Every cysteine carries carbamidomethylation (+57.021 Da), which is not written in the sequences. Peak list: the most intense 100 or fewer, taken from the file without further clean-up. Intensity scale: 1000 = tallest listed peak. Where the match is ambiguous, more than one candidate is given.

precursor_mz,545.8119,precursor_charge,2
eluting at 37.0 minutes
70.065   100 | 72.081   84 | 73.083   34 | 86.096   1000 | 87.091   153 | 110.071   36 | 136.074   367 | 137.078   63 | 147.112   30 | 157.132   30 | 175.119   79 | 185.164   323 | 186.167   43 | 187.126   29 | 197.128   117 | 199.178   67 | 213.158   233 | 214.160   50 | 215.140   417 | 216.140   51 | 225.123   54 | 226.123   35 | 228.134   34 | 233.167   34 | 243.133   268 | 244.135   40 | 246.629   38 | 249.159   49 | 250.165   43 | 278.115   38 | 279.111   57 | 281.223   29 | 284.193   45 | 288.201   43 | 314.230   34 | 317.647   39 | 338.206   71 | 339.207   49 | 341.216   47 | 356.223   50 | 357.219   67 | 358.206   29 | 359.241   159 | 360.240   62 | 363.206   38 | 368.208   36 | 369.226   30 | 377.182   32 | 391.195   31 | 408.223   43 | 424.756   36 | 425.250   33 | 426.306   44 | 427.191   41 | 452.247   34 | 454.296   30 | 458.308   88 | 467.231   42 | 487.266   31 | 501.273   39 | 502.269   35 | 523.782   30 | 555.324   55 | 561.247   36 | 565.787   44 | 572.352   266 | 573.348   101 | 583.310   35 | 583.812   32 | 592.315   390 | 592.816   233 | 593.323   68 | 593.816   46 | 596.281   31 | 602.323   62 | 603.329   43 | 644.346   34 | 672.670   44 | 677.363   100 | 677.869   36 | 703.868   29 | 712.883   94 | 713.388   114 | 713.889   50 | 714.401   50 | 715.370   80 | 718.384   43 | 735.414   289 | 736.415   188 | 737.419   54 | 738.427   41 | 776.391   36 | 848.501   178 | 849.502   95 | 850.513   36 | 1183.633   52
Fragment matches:
imm(V) 72.08
imm(L/I) 86.10
imm(Y) 136.07
imm(Y) isotope 137.08
y1 175.12
a2 215.14
b2-H2O 225.12
b2 243.13
b2 isotope 244.14
internal YN 278.12
y2 288.20
b3-H2O 338.21
b3 356.22
y3 359.24
y6^2 368.21
internal YNV 377.18
internal LYN 391.20
y7^2 424.76
y4 458.31
b4-H2O 501.27
y5-NH3 555.32
y5 572.35
b6-NH3 715.37
y6-NH3 718.38
y6 735.41
y6 isotope 736.42
y6 2nd isotope 737.42
y6 3rd isotope 738.43
y7 848.50
y7 isotope 849.50
Call: ELLYNVALR
ID confidence: almost certain
Other contenders: none
Mods: none
Calculated mass: 1089.6182 Da
Bonds covered: 7 of 8
Protein match: Large ribosomal subunit assembly factor BipA (typA, A0ABR6V296)
Taxon: Pseudomonas taiwanensis

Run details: The specimen is from Pseudomonas taiwanensis. Sample details: strain: VLB120; material: cells. Cleaved with trypsin. The peptides were measured on 6550 iFunnel Q-TOF LC/MS.